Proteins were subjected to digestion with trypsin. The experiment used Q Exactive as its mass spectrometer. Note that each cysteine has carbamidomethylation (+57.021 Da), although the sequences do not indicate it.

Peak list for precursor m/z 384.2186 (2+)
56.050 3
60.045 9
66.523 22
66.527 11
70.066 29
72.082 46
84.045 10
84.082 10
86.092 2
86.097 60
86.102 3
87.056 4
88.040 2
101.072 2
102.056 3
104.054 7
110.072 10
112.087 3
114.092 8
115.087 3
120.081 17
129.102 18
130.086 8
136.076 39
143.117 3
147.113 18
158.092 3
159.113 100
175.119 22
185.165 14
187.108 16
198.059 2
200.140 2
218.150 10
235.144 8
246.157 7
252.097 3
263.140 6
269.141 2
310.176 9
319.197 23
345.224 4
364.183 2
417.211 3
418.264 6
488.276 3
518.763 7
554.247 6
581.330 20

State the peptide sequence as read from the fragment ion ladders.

The precursor at m/z 384.2186 with charge 2+ has a neutral mass of 766.423 Da.

The y ions, taken from the C-terminus, build up from water plus a proton (19.018):
y1 147.113: +128.095 = K
y2 218.150: +71.037 = A
y3 319.197: +101.047 = T
y4 418.264: +99.067 = V
y5 581.330: +163.066 = Y
MH+ minus the last y ion: 186.10 = a gap (could be S + V, in either order)

Partial sequence: [186.10]YVTAK.

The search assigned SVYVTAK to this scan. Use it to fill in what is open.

- SV: calculated 186.100, observed 186.10
Total: 766.423 Da calculated, 766.423 Da from the precursor.

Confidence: firm
Explained peaks:
a1: 60.045
Imm-V: 72.082
Imm-K-NH3: 84.082
y1-H2O: 129.102
y1-NH3: 130.086
Imm-Y: 136.076
y1: 147.113
a2: 159.113
b2: 187.108
y2-H2O: 200.140
y2: 218.150
internal-VY-CO: 235.144
internal-VY: 263.140
y3: 319.197
y4: 418.264
y5: 581.330